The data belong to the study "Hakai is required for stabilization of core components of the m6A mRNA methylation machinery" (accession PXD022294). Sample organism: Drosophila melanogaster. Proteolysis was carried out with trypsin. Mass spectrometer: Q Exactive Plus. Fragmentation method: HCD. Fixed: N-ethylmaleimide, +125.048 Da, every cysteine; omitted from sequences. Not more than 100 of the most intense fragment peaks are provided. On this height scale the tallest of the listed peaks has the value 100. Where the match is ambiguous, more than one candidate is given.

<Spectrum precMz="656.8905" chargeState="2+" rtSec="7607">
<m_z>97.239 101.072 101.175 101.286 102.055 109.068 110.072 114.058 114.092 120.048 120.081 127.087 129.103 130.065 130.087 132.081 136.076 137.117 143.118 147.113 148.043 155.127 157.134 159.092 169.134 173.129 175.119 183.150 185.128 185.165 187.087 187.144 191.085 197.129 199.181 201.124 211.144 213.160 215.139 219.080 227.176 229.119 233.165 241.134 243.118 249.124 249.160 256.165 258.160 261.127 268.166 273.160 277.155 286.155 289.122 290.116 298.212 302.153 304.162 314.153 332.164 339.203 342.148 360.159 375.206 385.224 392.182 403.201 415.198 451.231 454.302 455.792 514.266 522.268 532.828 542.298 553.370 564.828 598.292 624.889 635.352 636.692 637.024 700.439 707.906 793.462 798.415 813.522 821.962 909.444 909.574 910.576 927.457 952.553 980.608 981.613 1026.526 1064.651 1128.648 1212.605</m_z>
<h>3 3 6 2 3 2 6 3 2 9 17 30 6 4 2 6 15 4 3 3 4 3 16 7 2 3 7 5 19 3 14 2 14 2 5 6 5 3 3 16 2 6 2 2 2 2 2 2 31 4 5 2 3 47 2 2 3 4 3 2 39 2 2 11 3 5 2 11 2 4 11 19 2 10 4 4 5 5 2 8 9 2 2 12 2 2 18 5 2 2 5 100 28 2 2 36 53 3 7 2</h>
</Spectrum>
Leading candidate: ALM(ox)APIFVGVIR(+10) (confidence 99%)
Monoisotopic mass: 1311.7612 Da | Matched intensity: 40% | Bond coverage: 9 of 11 | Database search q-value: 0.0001 | From protein: Conserved oligomeric Golgi complex subunit 8 (Cog8, Q9VKH0) | Location: 356-367 | Organism: Drosophila melanogaster | Neutral mass: 1311.766 Da
Annotated peaks:
- 910.576: y8+
- 332.164: b3+
- 981.613: y9+
- 455.792: y8++
- 185.128: b2+
- 120.081: Imm-F
- 157.134: a2+
- 700.439: y6+
- 403.201: b4+
- 454.302: y4+
- 624.889: parent-CH4SO++
- 1128.648: b11+
- 553.370: y5+
- 813.522: y7+
- 268.166: b3-CH4SO+
- 564.828: y10++
- 532.828: y10-CH4SO++
- 1064.651: y10-CH4SO+
- 298.212: y2+
- 375.206: a4+
- 314.153: b3-H2O+
- 339.203: b4-CH4SO+
- 256.165: int. VGV